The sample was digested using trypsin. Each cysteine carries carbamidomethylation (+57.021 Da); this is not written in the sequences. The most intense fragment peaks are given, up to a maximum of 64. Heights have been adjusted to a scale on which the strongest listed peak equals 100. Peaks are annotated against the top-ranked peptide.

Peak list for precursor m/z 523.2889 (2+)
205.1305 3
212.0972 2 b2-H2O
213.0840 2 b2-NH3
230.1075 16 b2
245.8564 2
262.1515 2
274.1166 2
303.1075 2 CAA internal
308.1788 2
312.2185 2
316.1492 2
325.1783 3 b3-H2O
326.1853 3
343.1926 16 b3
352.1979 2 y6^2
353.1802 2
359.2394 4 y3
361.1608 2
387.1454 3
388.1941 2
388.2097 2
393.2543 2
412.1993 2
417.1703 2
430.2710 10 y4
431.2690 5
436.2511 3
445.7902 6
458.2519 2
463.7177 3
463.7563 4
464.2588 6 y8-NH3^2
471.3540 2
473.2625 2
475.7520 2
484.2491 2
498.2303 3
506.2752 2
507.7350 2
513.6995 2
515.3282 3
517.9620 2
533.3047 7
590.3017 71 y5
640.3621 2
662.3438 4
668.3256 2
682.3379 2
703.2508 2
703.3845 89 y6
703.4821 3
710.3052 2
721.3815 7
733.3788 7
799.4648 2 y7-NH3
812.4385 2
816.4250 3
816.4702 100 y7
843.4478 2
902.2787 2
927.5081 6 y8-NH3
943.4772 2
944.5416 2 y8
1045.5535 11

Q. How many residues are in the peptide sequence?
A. Residue count: 9.

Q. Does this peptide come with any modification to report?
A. No, none.

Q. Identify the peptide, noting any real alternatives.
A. TQIICAAIR
Estimated confidence: 0.99

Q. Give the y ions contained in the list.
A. y3, y4, y5, y6, y7 and y8.